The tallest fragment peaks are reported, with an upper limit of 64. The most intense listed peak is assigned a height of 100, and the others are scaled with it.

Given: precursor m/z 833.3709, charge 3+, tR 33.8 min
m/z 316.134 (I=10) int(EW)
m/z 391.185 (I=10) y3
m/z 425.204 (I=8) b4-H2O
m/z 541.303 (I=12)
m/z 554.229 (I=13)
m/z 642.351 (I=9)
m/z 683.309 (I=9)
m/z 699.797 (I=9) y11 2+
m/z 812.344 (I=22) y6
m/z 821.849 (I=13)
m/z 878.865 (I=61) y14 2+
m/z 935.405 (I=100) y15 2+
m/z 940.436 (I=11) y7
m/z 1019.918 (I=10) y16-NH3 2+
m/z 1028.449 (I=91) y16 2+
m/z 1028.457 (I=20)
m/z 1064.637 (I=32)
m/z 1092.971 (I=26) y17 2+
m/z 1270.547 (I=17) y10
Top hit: EALEWLDENQNSEKEEYDEK
Chance of being right: 90%
Next best: nothing close
Mods: none
Calculated monoisotopic mass: 2497.0769 Da
Share of listed intensity explained: 78%
Bonds covered: 9 of 19
Neutral mass: 2497.091 Da
Order not shown by the fragments: E1-L3, D7-N9, N11-E13, E15-Y17, D18-K20

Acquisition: Species of origin: Arabidopsis thaliana. Sample conditions: strain: Col-0; time: 2.5 weeks growth; medium: soil, 16 hour photoperiod. The protease here was trypsin. The experiment used Q Exactive as its mass spectrometer.